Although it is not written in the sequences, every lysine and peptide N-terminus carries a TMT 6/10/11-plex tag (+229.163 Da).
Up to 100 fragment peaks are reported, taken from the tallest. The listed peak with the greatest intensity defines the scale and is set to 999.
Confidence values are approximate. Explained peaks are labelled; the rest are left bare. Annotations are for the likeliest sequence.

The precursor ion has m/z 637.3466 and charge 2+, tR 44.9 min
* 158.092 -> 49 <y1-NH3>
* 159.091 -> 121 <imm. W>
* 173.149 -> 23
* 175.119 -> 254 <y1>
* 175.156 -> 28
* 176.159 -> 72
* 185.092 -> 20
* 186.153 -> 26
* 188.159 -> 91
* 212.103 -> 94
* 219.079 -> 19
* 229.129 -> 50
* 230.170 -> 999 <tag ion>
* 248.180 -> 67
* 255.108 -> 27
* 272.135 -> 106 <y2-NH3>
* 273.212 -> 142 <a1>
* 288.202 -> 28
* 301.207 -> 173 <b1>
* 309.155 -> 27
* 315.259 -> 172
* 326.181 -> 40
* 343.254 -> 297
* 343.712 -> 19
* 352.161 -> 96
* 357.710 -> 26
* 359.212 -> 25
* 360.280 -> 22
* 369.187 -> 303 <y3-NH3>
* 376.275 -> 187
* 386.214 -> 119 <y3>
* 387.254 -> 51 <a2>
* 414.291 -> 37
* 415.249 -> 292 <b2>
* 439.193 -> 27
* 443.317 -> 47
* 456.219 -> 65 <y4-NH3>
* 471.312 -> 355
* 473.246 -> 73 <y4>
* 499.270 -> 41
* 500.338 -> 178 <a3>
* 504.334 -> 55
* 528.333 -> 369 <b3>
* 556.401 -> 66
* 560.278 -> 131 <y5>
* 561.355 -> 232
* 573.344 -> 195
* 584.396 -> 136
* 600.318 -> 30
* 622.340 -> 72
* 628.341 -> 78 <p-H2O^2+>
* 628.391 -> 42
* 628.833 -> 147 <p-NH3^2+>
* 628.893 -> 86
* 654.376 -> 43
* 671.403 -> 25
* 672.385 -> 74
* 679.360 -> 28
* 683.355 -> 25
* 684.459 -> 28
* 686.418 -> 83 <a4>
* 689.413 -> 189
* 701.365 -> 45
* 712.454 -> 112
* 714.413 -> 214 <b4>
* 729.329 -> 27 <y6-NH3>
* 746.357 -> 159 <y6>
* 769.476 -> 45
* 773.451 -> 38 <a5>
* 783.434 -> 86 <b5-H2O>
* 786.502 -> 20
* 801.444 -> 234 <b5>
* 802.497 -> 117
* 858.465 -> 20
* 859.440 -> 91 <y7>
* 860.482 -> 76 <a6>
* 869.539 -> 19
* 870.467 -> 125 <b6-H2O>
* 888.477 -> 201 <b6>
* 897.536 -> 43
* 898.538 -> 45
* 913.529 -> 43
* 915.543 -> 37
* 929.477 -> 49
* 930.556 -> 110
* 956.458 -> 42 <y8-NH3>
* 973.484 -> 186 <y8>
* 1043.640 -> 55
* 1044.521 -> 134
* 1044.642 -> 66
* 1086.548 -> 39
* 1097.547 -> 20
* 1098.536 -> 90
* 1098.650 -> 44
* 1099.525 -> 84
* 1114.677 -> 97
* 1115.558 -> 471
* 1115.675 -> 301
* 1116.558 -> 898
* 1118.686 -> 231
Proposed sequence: ANLWSSPNR [firm]
Modifications: only the fixed ones | Molecular formula: C53[13C]4H89N16[15N]O16 | Monoisotopic mass: 1272.6778 Da | Intensity explained: 44% | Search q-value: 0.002 | Residues the ladder does not order: P7-N8

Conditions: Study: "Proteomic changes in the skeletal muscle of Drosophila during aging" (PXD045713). Species of origin: Drosophila melanogaster. Conditions of this sample: run type: fraction series; strain: w1118; material: thorax (skeletal muscle), male; mixed conditions: age 1 week and 8 weeks; fraction: 3. Peptides were generated by digestion with trypsin. Acquisition details: instrument Orbitrap Fusion, fragmentation HCD.